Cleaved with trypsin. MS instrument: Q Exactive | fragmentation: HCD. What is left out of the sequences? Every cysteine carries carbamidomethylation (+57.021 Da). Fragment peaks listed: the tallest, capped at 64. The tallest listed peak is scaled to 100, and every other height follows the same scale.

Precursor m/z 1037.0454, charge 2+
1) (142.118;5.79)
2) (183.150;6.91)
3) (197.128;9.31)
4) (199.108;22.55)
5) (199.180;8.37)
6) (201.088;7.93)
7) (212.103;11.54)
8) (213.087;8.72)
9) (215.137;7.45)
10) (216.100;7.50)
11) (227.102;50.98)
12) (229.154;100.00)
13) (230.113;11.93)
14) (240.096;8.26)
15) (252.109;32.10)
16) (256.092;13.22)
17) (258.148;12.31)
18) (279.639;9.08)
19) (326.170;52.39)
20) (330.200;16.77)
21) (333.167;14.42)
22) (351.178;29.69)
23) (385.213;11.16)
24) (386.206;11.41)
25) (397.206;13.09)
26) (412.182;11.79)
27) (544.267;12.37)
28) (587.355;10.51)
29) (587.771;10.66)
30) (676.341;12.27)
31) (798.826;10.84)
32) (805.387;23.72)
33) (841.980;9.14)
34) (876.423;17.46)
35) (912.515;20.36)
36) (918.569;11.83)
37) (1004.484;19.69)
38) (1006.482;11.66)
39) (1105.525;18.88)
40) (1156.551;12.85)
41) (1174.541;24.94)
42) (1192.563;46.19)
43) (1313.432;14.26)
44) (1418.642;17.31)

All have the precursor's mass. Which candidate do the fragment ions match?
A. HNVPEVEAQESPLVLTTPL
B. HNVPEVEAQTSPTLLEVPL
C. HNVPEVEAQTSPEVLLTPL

C: HNVPEVEAQTSPEVLLTPL.

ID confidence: 99%
Labelled peaks:
197.13 VP internal
199.11 TP internal
201.09 EA internal
212.10 QT-H2O internal
215.14 LT internal
227.10 PE internal
229.15 y2
230.11 QT internal
252.11 b2
326.17 VPE internal
330.20 y3
333.17 b3-H2O
351.18 b3
544.27 b10-H2O++
587.77 b11-H2O++
676.34 b6
805.39 b7
876.42 b8
1004.48 b9
1105.53 b10
1174.54 b11-H2O
1192.56 b11
1418.64 b13